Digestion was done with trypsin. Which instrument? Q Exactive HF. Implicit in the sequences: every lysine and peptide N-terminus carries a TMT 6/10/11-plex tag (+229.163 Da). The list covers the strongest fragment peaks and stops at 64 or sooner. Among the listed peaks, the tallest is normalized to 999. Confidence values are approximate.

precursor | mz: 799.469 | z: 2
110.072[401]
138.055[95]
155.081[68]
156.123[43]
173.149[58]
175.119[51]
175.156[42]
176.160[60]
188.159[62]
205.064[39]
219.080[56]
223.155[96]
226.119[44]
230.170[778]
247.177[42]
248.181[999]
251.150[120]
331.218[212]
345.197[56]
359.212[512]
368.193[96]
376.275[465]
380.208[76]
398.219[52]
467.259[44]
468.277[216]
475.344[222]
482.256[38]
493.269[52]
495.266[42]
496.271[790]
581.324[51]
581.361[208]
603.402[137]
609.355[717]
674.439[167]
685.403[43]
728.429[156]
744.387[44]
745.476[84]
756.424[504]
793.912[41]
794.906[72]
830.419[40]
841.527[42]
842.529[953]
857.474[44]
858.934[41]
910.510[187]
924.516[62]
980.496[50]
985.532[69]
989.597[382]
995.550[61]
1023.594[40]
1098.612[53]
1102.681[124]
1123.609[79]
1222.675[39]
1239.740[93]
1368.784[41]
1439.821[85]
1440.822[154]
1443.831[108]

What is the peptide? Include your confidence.
#1 EHLFPAAQVK [0.99]

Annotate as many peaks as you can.
imm(H) = 110.072, internal HL-CO = 223.155, cleaved tag = 230.170, internal HL = 251.150, a1 = 331.218, b1 = 359.212, internal PAAQ = 368.193, y1 = 376.275, internal HLF = 398.219, internal PAAQV = 467.259, a2 = 468.277, y2 = 475.344, b2 = 496.271, a3 = 581.361, y3 = 603.402, b3 = 609.355, y4 = 674.439, a4 = 728.429, y5 = 745.476, b4 = 756.424, y6 = 842.529, b6 = 924.516, y7 = 989.597, b7 = 995.550, y8 = 1102.681, b8 = 1123.609, b9 = 1222.675, y9 = 1239.740

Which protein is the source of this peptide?
Short-chain specific acyl-CoA dehydrogenase, mitochondrial (ACADS, A0A3Q2H021), residues 63 to 72.

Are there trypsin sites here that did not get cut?
Missed cleavages: none.